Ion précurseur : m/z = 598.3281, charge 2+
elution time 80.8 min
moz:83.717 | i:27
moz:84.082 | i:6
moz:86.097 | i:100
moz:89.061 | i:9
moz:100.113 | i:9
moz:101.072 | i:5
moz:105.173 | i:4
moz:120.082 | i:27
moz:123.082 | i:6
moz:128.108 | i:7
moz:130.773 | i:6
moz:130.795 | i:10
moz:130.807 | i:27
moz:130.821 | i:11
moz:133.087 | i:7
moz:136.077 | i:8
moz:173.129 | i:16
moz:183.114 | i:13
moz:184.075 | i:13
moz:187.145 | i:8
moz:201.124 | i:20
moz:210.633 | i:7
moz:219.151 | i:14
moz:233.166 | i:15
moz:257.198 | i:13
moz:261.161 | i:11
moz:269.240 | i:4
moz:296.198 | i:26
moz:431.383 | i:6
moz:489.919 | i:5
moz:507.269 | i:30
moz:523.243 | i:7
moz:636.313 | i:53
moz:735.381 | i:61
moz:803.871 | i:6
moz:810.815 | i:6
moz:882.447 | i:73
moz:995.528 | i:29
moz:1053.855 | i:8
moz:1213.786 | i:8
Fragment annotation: 507.269: y4, 636.313: y5, 735.381: y6, 882.447: y7, 995.528: y8, 201.124: b2, 183.114: b2-H2O, 296.198: b3-H2O, 173.129: a2, 233.166: internal IF-CO, 261.161: internal IF, 86.097: imm(L/I), 101.072: imm(Q), 120.082: imm(F)
Leading candidate: VTIFVEGQRF
Probability: 99%
Molecular formula: C56H86N14O15; Bond coverage: 5 of 9; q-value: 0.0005; Protein: Transcription regulator protein BACH1 (BACH1, O14867); Location: 36-45; Precursor neutral mass: 1194.642 Da; Residues the ladder does not order: V1-T2, G7-F10

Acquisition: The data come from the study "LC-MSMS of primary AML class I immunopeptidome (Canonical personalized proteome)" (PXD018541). The analysed material came from Homo sapiens. Keep in mind that nobody digested this sample with a protease before measuring it. The peptides were measured on Q Exactive HF.